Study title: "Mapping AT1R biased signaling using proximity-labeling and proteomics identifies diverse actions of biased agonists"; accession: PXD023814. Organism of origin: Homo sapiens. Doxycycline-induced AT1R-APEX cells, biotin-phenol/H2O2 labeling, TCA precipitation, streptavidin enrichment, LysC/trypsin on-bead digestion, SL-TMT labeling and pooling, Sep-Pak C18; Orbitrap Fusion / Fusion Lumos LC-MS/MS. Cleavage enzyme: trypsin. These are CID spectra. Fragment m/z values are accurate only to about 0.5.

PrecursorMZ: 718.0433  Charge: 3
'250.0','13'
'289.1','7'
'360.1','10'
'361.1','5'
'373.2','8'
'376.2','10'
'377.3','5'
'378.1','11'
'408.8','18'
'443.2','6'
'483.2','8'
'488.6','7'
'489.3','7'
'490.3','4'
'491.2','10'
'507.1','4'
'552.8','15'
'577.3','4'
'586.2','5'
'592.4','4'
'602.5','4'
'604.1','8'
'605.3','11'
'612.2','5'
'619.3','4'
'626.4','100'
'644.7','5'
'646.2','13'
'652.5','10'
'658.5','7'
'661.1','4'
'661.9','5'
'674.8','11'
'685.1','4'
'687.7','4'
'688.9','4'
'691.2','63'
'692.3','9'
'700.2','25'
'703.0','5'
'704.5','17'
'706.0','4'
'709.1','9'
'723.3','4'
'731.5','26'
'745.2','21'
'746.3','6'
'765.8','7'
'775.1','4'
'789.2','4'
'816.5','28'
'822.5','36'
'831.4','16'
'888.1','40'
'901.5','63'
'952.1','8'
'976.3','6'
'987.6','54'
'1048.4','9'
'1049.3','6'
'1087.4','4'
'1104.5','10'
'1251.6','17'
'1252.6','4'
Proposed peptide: (+229.16)-GPVYVAC(+57.02)QFPISLLQAC(+57.02) (very strong)
Precursor error: +1.0 ppm | Bond coverage: 12 of 16 | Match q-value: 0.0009 | Taxon: Homo sapiens | Termini: one end was not made by the enzyme | Order not fixed by the main ion series: G1-V3, V5-A6, C7-Q8
Marked peaks: 626.4: b9(2+) | 901.5: y8 | 691.2: y6 | 987.6: b16(2+) | 888.1: b14(2+) | 822.5: b13-H2O(2+) | 816.5: b6 | 731.5: b11(2+) | 408.8: b6(2+) | 1251.6: b9 | 831.4: b13(2+) | 552.8: b8(2+) | 646.2: b4 | 250.0: y2 | 674.8: b10(2+) | 378.1: y3 | 1104.5: b8 | 491.2: y4 | 360.1: y3-H2O | 692.3: y6+i | 1048.4: y9 | 952.1: b15(2+) | 483.2: b3 | 604.1: y5 | 765.8: b12-H2O(2+) | 1049.3: y9+i | 586.2: y5-H2O | 1252.6: b9+i